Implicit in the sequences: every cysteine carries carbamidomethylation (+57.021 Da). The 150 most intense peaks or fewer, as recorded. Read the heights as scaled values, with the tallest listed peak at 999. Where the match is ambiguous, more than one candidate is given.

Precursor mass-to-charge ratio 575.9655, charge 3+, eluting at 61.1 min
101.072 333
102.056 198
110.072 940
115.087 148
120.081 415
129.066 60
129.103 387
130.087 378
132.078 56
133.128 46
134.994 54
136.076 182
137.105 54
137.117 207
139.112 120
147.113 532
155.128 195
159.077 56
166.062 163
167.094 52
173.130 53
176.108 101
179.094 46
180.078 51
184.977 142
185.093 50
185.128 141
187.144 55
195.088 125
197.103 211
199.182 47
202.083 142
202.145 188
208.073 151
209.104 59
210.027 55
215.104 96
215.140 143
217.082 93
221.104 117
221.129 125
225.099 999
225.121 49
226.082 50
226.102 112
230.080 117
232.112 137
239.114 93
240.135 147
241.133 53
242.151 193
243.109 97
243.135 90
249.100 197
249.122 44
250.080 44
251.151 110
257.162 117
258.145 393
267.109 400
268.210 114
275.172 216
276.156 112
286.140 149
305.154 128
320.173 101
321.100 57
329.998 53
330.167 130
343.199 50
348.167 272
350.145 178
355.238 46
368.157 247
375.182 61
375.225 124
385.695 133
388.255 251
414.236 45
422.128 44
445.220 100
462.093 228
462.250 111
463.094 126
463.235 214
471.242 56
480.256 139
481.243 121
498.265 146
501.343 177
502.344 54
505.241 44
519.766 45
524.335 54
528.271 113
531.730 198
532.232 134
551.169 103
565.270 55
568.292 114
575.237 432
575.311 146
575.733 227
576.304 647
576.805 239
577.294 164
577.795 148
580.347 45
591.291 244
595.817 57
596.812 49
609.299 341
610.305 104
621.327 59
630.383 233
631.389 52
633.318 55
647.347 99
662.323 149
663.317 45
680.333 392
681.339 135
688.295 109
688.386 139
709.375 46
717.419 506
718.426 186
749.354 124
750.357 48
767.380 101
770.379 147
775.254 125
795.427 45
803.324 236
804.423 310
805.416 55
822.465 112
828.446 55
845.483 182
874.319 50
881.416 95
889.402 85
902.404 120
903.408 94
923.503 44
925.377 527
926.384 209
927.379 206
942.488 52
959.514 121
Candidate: EHTLQASNQSEIIQK
Reliability: very high
Chemical formula: C72H120N22O27; Bonds covered: 13 of 14; Protein's organism: Homo sapiens; Residues whose order the peaks leave open: E1-H2
Fragment annotation: 147.11 y1+ +K; 275.17 y2+ +Q; 388.26 y3+ +I; 501.34 y4+ +I; 630.38 y5+ +E; 717.42 y6+ +S; 845.48 y7+ +Q; 959.51 y8+ +N; 480.26 y8++; 267.11 b2+ +EH; 368.16 b3+ +T; 481.24 b4+ +L; 609.30 b5+ +Q; 305.15 b5++; 680.33 b6+ +A; 767.38 b7+ +S; 881.42 b8+ +N; 505.24 b9++ +Q; 129.10 y1-H2O+; 130.09 y1-NH3+; 257.16 y2-H2O+; 258.15 y2-NH3+; 828.45 y7-NH3+; 414.24 y7-H2O++; 942.49 y8-NH3+; 249.10 b2-H2O+; 350.15 b3-H2O+; 463.24 b4-H2O+; 591.29 b5-H2O+; 662.32 b6-H2O+; 663.32 b6-NH3+; 749.35 b7-H2O+; 375.18 b7-H2O++; 102.06 a1+; 239.11 a2+; 159.08 int(AS); 187.14 int(TL-CO); 202.08 int(SN); 215.14 int(TL); 217.08 int(SE); 242.15 int(LQ); 243.11 int(NQ); 243.14 int(EI); 330.17 int(SEI); 343.20 int(TLQ); 355.24 int(IIQ); 101.07 imm Q; 110.07 imm H; 502.34 y4+ M+1; 610.31 b5+ M+1; 631.39 y5+ M+1; 681.34 b6+ M+1; 718.43 y6+ M+1; 750.36 b7-H2O+ M+1

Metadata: Species sampled: Homo sapiens. Sample conditions: material: cultured cells; method: SILAC triplex (light, medium, heavy), Q Exactive HCD DDA; mixed cell types: embryonic stem cells, embryonic stem cell-derived MSC, bone marrow-derived MSC; extract: chromatin-bound protein fraction; fraction: 4. Digestion of the proteins employed trypsin. Acquired with HCD fragmentation.